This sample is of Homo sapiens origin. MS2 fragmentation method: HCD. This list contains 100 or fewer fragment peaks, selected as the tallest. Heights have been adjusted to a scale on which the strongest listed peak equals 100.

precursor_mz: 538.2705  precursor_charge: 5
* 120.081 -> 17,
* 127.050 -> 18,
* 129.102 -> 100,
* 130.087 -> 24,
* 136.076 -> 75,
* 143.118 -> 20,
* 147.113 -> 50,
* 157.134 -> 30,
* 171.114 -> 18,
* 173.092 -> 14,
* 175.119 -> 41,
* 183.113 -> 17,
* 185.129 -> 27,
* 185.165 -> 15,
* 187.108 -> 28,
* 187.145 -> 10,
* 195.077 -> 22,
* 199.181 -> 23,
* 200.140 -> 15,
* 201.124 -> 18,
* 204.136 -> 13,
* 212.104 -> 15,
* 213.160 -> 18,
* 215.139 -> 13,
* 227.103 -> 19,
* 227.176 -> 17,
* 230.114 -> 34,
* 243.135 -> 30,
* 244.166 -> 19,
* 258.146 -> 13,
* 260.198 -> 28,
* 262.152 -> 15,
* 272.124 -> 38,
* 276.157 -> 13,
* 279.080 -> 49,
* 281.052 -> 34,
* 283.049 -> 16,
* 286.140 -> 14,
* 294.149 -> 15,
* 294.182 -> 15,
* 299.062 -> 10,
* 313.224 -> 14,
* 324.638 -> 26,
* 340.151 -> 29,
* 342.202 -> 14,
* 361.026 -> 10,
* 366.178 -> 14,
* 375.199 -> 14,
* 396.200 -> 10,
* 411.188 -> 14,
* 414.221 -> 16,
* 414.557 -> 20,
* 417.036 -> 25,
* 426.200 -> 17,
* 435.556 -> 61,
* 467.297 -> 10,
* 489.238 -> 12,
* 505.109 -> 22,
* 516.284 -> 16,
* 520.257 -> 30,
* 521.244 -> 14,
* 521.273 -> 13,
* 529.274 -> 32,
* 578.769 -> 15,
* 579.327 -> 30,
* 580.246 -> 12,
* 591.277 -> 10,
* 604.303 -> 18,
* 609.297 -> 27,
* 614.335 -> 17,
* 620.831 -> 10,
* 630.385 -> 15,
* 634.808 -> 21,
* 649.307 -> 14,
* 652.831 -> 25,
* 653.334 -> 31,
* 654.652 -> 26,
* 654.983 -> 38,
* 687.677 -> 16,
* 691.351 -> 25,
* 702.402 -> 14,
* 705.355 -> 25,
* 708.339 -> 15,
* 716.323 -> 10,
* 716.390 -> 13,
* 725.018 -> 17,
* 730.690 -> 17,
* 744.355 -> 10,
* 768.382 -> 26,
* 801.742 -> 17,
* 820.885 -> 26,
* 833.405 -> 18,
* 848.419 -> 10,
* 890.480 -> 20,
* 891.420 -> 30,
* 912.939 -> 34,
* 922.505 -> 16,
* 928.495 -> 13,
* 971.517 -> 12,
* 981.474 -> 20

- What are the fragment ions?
  - 175.12: y1 +R
- 262.15: y2 +S
- 579.33: y5 +GFI
- 716.39: y6 +H
- 912.94: y15 2+
- 981.47: y16 2+ +H
- 654.65: y16 3+
- 687.68: y17 3+ +V
- 730.69: y18 3+ +E
- 768.38: y19 3+ +I
- 171.11: b2 +LG
- 286.14: b3 +D
- 516.28: b10-NH3 2+
- 143.12: a2
- 258.15: a3
- 120.08: imm(F)
- 654.98: y16 3+ isotope

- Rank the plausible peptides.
  LGDVIEVHGKHEERQDEHGFISR (0.99)

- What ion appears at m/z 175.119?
  The m/z 175.119 peak is y1, meaning the last residue (R), charge 1+.

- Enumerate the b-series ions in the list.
  b2 and b3.